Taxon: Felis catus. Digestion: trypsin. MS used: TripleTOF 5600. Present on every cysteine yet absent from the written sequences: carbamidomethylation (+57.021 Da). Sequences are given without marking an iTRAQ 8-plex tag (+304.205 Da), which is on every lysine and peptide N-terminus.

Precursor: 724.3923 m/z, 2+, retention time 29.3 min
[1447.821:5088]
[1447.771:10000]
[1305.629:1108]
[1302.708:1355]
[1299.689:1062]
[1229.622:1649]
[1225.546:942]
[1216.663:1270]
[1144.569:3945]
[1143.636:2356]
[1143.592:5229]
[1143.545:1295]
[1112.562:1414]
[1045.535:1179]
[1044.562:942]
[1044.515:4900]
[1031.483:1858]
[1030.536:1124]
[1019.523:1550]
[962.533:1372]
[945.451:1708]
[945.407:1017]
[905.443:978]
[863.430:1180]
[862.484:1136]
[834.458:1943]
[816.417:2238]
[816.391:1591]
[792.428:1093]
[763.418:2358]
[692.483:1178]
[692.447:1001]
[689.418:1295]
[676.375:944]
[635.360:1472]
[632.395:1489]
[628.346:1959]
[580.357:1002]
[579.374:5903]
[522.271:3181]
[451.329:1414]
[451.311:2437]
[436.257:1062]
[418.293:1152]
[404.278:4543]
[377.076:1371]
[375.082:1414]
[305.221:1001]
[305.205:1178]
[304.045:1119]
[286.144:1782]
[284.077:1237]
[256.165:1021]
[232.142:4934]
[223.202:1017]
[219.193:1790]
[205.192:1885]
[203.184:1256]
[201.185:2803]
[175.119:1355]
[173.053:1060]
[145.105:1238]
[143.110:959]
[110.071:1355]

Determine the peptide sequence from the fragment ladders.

Precursor record: m/z 724.3923 | charge 2+ | neutral mass 1446.770 Da.

From a start of water plus a proton (19.018), the y ions read from the C-terminal end:
y1 175.119: +156.101 = R
y2 232.142: +57.023 = G
y? 628.346: +396.204 = residues not identified by this step
y? 816.417: +188.071 = tentatively G + M, or S + T, order unknown
y? 945.451: +129.034 = E
y? 1044.515: +99.064 = V
From the final y ion to the full peptide (MH+): 403.26 = V with the terminal +304.21

Beginning at a proton (1.007), read the b ions from the N-terminus:
b1 404.278: +403.271 = V with the terminal +304.21
b3 632.395: +228.117 = tentatively D + L/I, or E + V, order unknown
b4 689.418: +57.023 = G
b? 1216.663: +527.245 = residues not identified by this step
The whole peptide (MH+ - H2O) lies 213.10 above the last b ion, matching tentatively G + R, or N + V, order unknown

Between the cleavages of b 689.418 and y 628.346, by the precursor mass: 131.02 = M

Combined: VVEGM{396.204}GR. These steps give only the mass of each gap.

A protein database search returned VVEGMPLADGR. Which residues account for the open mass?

The gap of 396.204 is PLAD, calculated 396.201.
Total: 1446.781 Da calculated, 1446.770 Da from the precursor.

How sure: 99%
Interpreted peaks: 175.119 -> y1; 232.142 -> y2; 628.346 -> y6; 816.417 -> y8; 945.451 -> y9; 1044.515 -> y10; 404.278 -> b1; 632.395 -> b3; 689.418 -> b4; 1216.663 -> b9